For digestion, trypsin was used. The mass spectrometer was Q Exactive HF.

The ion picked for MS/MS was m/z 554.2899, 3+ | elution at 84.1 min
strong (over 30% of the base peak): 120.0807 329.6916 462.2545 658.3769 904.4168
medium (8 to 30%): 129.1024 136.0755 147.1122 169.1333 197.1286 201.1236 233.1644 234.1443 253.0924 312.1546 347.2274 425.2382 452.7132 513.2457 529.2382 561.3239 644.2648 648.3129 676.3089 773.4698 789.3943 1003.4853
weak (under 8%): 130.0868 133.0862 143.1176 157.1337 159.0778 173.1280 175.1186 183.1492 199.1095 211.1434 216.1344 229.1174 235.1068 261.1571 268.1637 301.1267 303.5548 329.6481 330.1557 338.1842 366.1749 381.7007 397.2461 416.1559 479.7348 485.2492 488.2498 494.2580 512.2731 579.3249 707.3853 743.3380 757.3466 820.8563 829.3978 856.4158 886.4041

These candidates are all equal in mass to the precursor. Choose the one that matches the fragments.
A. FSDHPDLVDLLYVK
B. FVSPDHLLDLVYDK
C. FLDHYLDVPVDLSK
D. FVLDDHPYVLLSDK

Answer C: FLDHYLDVPVDLSK. b and y ions matched: 2 for A, 1 for B, 14 for C and 2 for D.

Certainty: firm
Labelled peaks: y1 = 147.1122 | y2 = 234.1443 | y3 = 347.2274 | y4 = 462.2545 | y5 = 561.3239 | y6 = 658.3769 | y6 2+ = 329.6916 | b2 = 261.1571 | b4 = 513.2457 | b5 = 676.3089 | b6 = 789.3943 | b7 = 904.4168 | b7 2+ = 452.7132 | b8 = 1003.4853 | y1-H2O = 129.1024 | y1-NH3 = 130.0868 | y2-H2O = 216.1344 | b5-H2O 2+ = 329.6481 | b7-H2O = 886.4041 | a2 = 233.1644 | a4 = 485.2492 | a5 = 648.3129 | VP-CO internal = 169.1333 | LS-CO internal = 173.1280 | VP internal = 197.1286 | LS internal = 201.1236 | LD internal = 229.1174 | DH internal = 253.0924 | HY internal = 301.1267 | DVP internal = 312.1546 | LDH internal = 366.1749 | DHY internal = 416.1559 | LDVP internal = 425.2382 | PVDLS internal = 512.2731 | LDHY internal = 529.2382 | imm F = 120.0807 | imm Y = 136.0755